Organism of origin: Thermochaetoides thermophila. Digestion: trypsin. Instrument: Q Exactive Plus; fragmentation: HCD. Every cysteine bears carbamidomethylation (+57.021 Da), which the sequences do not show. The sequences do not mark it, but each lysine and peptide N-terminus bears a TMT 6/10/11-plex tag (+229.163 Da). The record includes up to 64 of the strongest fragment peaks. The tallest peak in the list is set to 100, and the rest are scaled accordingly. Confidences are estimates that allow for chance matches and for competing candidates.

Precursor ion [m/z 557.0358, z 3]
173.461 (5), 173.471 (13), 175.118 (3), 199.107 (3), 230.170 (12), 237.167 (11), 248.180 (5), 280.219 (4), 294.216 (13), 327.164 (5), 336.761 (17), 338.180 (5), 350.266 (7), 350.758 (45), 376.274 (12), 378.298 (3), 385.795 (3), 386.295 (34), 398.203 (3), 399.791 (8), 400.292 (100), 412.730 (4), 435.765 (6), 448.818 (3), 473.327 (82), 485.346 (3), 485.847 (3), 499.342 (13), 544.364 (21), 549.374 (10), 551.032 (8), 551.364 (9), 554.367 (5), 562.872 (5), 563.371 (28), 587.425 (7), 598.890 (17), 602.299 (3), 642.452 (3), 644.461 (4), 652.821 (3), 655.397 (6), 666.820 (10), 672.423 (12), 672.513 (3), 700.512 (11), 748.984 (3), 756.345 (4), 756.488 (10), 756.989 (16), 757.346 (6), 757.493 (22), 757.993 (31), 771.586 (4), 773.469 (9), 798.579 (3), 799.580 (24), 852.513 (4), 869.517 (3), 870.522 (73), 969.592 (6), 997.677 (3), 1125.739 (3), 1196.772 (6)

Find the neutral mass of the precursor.
The calculation (m/z − 1.00728) × 3 returns 1668.086 Da.

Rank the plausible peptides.
KIVPTQAPK 0.99

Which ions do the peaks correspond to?
y1 376.274; y2 473.327; y2++ 237.167; y3 544.364; y4 672.423; y5 773.469; y6 870.522; y6++ 435.765; y7 969.592; b1 587.425; b1++ 294.216; b2 700.512; b2++ 350.758; b3 799.580; b3++ 400.292; b4++ 448.818; b5 997.677; b5++ 499.342; b6 1125.739; b6++ 563.371; b7 1196.772; b7++ 598.890; y4-NH3 655.397; y6-H2O 852.513; b6-H2O++ 554.367; a2 672.513; a3 771.586; precursor-H2O+++ 551.032; precursor-NH3+++ 551.364; PT internal 199.107; PTQ internal 327.164; PTQA internal 398.203; intact tag 230.170

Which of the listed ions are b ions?
b1, b2, b3, b4, b5, b6 and b7.

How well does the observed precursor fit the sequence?
Calc. m/z 557.0375, error -3.0 ppm.

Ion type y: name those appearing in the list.
y1, y2, y3, y4, y5, y6 and y7.